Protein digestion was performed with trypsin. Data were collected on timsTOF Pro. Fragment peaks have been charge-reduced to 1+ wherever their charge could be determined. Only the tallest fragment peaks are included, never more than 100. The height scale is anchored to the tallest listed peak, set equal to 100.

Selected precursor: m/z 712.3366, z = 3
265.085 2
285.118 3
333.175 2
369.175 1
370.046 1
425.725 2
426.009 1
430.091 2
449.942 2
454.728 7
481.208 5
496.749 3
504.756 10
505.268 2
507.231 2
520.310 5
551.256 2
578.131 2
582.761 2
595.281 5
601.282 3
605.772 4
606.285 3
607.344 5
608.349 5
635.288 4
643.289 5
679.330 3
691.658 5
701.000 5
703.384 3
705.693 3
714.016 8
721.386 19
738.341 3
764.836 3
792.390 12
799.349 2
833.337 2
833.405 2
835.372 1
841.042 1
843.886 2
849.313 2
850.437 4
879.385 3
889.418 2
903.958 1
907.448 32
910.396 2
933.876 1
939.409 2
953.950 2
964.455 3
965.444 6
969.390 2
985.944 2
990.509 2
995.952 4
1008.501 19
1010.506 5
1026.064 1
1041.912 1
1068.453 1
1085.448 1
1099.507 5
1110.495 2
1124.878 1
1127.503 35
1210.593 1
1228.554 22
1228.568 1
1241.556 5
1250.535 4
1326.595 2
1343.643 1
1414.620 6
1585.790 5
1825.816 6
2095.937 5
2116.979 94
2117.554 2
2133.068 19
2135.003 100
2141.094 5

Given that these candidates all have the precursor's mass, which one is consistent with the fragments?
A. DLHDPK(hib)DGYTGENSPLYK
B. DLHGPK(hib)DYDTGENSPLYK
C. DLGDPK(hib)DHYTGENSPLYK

Answer: A
Per candidate, the matched b and y ions number 20 for A, 16 for B and 17 for C.

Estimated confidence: 0.90
Peak assignments: 2135.003 -> precursor, 1127.503 -> b9, 907.448 -> y8, 1228.554 -> b10, 721.386 -> y6, 1008.501 -> y9, 792.390 -> b6, 504.756 -> y9^2, 1825.816 -> b16, 1414.620 -> b12, 1099.507 -> a9, 607.344 -> y5, 481.208 -> b4, 520.310 -> y4, 643.289 -> b11^2, 1010.506 -> y17^2, 605.772 -> b10-H2O^2, 850.437 -> y7, 764.836 -> b13^2, 964.455 -> b8, 606.285 -> y11-NH3^2, 703.384 -> y6-H2O, 1110.495 -> b9-NH3, 425.725 -> y7^2, 990.509 -> y9-H2O, 799.349 -> b14-H2O^2, 953.950 -> y16^2, 985.944 -> b17-H2O^2, 833.405 -> y7-NH3, 889.418 -> b7-H2O, 1326.595 -> y12-NH3, 1210.593 -> y11-H2O, 1228.568 -> y11